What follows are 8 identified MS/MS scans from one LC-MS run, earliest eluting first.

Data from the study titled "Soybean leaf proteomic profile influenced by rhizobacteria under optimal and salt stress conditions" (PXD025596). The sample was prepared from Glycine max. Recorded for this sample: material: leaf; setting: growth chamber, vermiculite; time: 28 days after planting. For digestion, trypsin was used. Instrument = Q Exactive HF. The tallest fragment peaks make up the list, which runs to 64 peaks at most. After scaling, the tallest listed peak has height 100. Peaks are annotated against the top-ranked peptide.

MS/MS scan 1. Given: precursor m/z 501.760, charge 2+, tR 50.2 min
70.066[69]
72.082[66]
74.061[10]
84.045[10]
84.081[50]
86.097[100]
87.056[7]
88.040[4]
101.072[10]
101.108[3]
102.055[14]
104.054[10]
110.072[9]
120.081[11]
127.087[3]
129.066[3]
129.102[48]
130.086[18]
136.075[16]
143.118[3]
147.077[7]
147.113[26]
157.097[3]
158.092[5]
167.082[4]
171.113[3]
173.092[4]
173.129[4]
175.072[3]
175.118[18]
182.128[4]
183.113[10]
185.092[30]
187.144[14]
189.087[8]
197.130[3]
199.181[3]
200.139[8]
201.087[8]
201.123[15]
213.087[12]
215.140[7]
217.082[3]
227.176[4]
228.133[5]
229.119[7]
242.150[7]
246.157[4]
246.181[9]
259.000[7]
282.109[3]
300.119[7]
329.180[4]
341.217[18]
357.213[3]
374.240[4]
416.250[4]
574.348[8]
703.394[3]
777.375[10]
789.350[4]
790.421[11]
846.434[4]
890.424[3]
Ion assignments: 70.066 imm(P); 72.082 imm(V); 84.045 imm(E-H2O); 84.081 imm(K-NH3); 86.097 imm(L/I); 88.040 a1; 101.072 imm(Q); 101.108 imm(K); 102.055 imm(E); 129.102 y1-H2O; 130.086 y1-NH3; 147.113 y1; 173.129 internal SI-CO; 183.113 internal SI-H2O; 185.092 a2; 189.087 internal SE-CO; 200.139 internal QV-CO; 201.123 internal SI; 213.087 b2; 217.082 internal SE; 228.133 internal QV; 242.150 internal IQ; 246.181 y2; 282.109 b3-H2O; 300.119 b3; 329.180 internal SIQ; 341.217 internal IQV; 357.213 y3-NH3; 374.240 y3; 703.394 y6; 790.421 y7
Peptide matches: {"DPSESIQVK": 0.99}
Modified residues: none; Monoisotopic mass: 1001.5029 Da

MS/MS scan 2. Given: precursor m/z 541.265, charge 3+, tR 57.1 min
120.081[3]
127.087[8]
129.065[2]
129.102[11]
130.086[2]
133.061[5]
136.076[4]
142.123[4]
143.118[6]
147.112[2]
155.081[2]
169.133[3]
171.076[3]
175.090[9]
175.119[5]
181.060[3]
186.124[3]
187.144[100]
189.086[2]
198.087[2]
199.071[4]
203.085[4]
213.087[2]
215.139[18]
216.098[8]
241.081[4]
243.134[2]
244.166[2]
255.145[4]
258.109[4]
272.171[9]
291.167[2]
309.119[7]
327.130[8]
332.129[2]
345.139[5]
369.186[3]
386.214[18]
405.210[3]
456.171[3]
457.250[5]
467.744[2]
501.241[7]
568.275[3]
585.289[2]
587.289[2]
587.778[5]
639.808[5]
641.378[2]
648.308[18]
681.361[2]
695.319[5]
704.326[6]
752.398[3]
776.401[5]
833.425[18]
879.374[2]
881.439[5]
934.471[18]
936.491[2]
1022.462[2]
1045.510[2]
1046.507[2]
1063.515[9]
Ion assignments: 120.081 imm(F); 175.119 y1; 186.124 internal GK; 187.144 a2; 198.087 internal SQ-H2O; 215.139 b2; 216.098 internal SQ; 243.134 internal LE; 255.145 y2-NH3; 258.109 internal QE; 272.171 y2; 327.130 internal DNP; 345.139 internal ESQ; 369.186 y3-NH3; 386.214 y3; 467.744 y8++; 501.241 y4; 587.289 y10-H2O++; 587.778 y10-NH3++; 639.808 y11++; 648.308 y5; 695.319 y12-H2O++; 704.326 y12++; 776.401 y6; 833.425 y7; 934.471 y8; 1045.510 y9-H2O; 1046.507 y9-H2O M+1; 1063.515 y9
Peptide matches: {"TLESQETGKFDNPR": 0.99}
Modified residues: none; Monoisotopic mass: 1620.7744 Da
Probable co-eluting peptide: AMEALYNSGK (2+, m/z 542.26): 147.112 y1; 203.085 b2; 291.167 y3; 332.129 b3; 405.210 y4; 568.275 y5; 752.398 y7; 881.439 y8

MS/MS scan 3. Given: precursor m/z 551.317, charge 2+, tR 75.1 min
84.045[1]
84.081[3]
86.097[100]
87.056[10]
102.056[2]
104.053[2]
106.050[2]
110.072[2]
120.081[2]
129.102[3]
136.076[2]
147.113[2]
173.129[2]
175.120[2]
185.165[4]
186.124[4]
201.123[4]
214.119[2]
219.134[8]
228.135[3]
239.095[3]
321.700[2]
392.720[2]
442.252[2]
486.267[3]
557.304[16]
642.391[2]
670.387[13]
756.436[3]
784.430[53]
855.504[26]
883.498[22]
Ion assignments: 84.045 imm(E-H2O); 86.097 imm(L/I); 87.056 imm(N); 102.056 imm(E); 106.050 y1; 186.124 internal NV-CO; 201.123 y2-H2O; 214.119 internal NV; 219.134 y2; 228.135 internal IN; 392.720 b7++; 442.252 b8++; 486.267 b4; 557.304 b5; 642.391 a6; 670.387 b6; 756.436 a7; 784.430 b7; 855.504 a8; 883.498 b8
Peptide matches: {"TRVEAINVIS": 0.99}
Modified residues: none; Monoisotopic mass: 1100.6190 Da

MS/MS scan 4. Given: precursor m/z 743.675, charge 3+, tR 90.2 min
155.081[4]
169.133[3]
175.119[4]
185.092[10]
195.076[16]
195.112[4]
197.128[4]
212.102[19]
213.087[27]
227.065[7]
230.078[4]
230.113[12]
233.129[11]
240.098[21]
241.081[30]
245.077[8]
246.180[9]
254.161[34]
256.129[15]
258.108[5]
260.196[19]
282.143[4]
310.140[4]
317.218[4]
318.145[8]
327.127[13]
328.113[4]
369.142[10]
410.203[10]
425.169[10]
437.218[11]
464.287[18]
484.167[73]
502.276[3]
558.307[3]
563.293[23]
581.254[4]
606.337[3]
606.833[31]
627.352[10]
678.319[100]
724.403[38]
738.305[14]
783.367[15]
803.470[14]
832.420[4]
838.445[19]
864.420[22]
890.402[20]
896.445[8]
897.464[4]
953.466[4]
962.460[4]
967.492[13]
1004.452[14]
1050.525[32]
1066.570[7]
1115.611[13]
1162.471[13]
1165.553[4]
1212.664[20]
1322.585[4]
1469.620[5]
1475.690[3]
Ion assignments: 230.113 a2; 240.098 b2-H2O; 241.081 b2-NH3; 258.108 b2; 260.196 y2; 310.140 internal PPD; 318.145 internal PYG; 327.127 internal PDN; 328.113 internal PDD; 369.142 b3-H2O; 425.169 internal PPDD; 464.287 y4; 484.167 b4-H2O; 563.293 internal PRPPD; 627.352 y5; 678.319 internal PRPPDD; 724.403 y6; 738.305 b6-NH3; 838.445 y7; 864.420 y15++; 953.466 y8; 1050.525 y9; 1162.471 b10-NH3; 1165.553 y10
Peptide matches: {"QEEDPRPPDDPDNPYGFLK": 0.99}
Modified residues: none; Monoisotopic mass: 2228.0022 Da

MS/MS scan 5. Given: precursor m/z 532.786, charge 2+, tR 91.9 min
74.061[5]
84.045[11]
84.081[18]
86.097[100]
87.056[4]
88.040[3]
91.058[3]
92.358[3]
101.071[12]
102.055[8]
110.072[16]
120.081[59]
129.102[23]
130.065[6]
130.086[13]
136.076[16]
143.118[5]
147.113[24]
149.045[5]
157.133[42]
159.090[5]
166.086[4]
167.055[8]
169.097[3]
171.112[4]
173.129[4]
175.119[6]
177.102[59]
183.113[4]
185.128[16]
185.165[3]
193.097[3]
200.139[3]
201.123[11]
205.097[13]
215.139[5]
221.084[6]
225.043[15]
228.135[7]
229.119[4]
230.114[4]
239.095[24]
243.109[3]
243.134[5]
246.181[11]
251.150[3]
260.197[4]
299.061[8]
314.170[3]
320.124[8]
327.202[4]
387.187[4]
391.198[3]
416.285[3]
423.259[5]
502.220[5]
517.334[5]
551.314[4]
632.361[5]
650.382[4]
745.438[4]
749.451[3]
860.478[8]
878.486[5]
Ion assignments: 74.061 imm(T); 84.081 imm(K-NH3); 86.097 imm(L/I); 88.040 imm(D); 120.081 imm(F); 129.102 y1-H2O; 130.086 y1-NH3; 143.118 internal GI-CO; 147.113 y1; 171.112 internal GI; 177.102 a2; 201.123 internal DL-CO; 205.097 b2; 229.119 internal DL; 246.181 y2; 320.124 b3; 387.187 internal LDTG; 416.285 y4; 517.334 y5; 632.361 y6; 745.438 y7; 860.478 y8
Peptide matches: {"GFDLDTGIVK": 0.99}
Modified residues: none; Monoisotopic mass: 1063.5550 Da
Probable co-eluting peptide: ALEVVQYIK (2+, m/z 531.81): 185.128 b2; 260.197 y2; 314.170 b3; 423.259 y3; 650.382 y5; 749.451 y6

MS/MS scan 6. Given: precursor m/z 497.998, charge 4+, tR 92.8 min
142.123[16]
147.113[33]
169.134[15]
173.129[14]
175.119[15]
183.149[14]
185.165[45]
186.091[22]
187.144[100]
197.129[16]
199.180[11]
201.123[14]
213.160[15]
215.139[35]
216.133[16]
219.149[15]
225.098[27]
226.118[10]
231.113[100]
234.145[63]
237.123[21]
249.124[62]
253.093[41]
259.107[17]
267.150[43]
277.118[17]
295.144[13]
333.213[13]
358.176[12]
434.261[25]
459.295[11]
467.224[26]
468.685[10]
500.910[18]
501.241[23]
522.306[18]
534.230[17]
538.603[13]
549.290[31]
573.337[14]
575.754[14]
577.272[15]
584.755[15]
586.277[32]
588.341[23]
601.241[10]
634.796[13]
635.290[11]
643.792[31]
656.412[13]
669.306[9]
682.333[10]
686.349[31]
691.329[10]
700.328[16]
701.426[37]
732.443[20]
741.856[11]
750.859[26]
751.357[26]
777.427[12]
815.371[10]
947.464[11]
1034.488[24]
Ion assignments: 147.113 y1; 216.133 y2-H2O; 234.145 y2; 249.124 a2; 259.107 b2-H2O; 277.118 b2; 333.213 y3; 358.176 b3-H2O; 434.261 y4; 467.224 y12+++; 500.910 y13+++; 501.241 y13+++ M+1; 538.603 y14+++; 549.290 y5; 577.272 y10-H2O++; 586.277 y10++; 634.796 y11-H2O++; 643.792 y11++; 686.349 y6; 691.329 y12-H2O++; 700.328 y12++; 741.856 y13-H2O++; 750.859 y13++; 751.357 y13++ M+1; 947.464 y8; 1034.488 y9
Peptide matches: {"EFVLTLDHSNFHDTVSK": 0.99}
Modified residues: none; Monoisotopic mass: 1987.9640 Da

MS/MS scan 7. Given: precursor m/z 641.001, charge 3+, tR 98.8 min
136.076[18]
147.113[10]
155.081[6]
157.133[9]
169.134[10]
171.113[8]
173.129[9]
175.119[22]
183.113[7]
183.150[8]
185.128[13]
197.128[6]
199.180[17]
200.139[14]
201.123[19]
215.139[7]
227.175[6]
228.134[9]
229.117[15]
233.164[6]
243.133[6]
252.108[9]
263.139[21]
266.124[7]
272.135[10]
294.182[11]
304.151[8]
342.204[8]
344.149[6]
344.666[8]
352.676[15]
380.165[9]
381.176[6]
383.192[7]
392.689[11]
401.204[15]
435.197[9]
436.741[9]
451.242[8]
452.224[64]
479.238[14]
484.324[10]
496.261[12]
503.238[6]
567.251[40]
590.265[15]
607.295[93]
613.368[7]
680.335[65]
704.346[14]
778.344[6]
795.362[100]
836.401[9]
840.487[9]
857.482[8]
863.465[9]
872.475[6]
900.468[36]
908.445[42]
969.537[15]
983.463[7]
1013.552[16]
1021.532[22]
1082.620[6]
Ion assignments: 136.076 imm(Y); 169.134 internal PV-CO; 175.119 y1; 197.128 internal PV; 199.180 internal LI-CO; 200.139 a2; 201.123 internal ID-CO; 227.175 internal LI; 228.134 b2; 229.117 internal ID; 252.108 internal NH; 266.124 internal HQ; 272.135 y2-NH3; 294.182 internal PPV; 304.151 b5++; 342.204 internal LID; 352.676 b6++; 380.165 internal NHQ; 392.689 b7-NH3++; 401.204 b7++; 435.197 y3-NH3; 451.242 a4; 452.224 y3; 479.238 b4; 567.251 y4; 590.265 b5-NH3; 607.295 b5; 680.335 y5; 704.346 b6; 795.362 y6; 872.475 a8; 900.468 b8; 908.445 y7; 1013.552 b9; 1021.532 y8
Peptide matches: {"NLNHQPPVLIDLDYNR": 0.99}
Modified residues: none; Monoisotopic mass: 1919.9854 Da

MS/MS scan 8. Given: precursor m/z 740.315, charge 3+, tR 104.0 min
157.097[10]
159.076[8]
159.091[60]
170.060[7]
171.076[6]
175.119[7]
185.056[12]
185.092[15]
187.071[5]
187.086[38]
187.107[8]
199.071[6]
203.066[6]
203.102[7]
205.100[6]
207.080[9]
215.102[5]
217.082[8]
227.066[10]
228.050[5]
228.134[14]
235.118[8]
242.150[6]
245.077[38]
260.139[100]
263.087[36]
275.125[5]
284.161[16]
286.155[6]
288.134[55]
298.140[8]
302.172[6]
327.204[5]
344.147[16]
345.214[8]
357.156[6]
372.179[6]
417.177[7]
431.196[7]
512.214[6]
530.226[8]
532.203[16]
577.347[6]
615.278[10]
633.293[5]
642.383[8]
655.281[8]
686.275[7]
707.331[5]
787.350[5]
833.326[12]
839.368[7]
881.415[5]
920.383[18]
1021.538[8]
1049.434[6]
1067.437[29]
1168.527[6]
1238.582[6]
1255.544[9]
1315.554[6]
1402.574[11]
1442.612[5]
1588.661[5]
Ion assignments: 159.076 internal SA; 159.091 imm(W); 187.071 internal AD; 187.107 internal DV-CO; 215.102 internal DV; 235.118 internal PH; 245.077 y2-H2O; 260.139 a2; 263.087 y2; 275.125 internal HH; 286.155 internal VW; 288.134 b2; 344.147 internal EDV; 372.179 internal PHH; 417.177 b3; 530.226 internal WEDV; 532.203 b4; 833.326 y8; 1049.434 y10-H2O; 1067.437 y10; 1315.554 y12; 1402.574 y13; 1588.661 y14
Peptide matches: {"TWEDVWSTFPHHSSTSADE": 0.99}
Modified residues: none; Monoisotopic mass: 2217.9239 Da